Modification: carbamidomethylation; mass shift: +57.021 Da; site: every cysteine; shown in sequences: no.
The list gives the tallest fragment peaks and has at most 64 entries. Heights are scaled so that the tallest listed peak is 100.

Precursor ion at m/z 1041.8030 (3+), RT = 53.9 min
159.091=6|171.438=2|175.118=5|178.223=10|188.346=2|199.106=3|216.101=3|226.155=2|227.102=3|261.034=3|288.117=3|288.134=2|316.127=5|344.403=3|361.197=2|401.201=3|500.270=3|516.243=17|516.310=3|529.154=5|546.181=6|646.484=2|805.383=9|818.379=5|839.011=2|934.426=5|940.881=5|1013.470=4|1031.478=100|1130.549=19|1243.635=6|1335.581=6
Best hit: WEDDPKAGWYDTETGELVPECEIVER
Match probability: 90%
Modified residues: only the fixed ones; Error: +1.8 ppm; Explained intensity: 81%; Bonds covered: 9 of 25; Protein: Fatty acid synthase (MSMEI_4637, I7GCU8); Protein positions: 2504-2529; Organism: Mycolicibacterium smegmatis; Precursor neutral mass: 3122.387 Da
Ions assigned:
m/z 1031.478: y8+
m/z 1130.549: y9+
m/z 516.243: y8++
m/z 805.383: y6+
m/z 159.091: immonium W
m/z 546.181: b4+
m/z 1243.635: y10+
m/z 934.426: y7+
m/z 175.118: y1+
m/z 316.127: b2+
m/z 940.881: b16++
m/z 1013.470: y8-H2O+
m/z 288.117: internal-ETG
m/z 227.102: internal-PE
m/z 401.201: internal-TGEL
m/z 516.310: y4+
m/z 199.106: internal-PE-CO
m/z 226.155: internal-PK
m/z 288.134: a2+

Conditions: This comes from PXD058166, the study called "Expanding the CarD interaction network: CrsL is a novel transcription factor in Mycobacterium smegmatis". Species sampled: Mycolicibacterium smegmatis. The proteins underwent trypsin digestion. Instrument used: Orbitrap Fusion Lumos. Fragmentation used: HCD.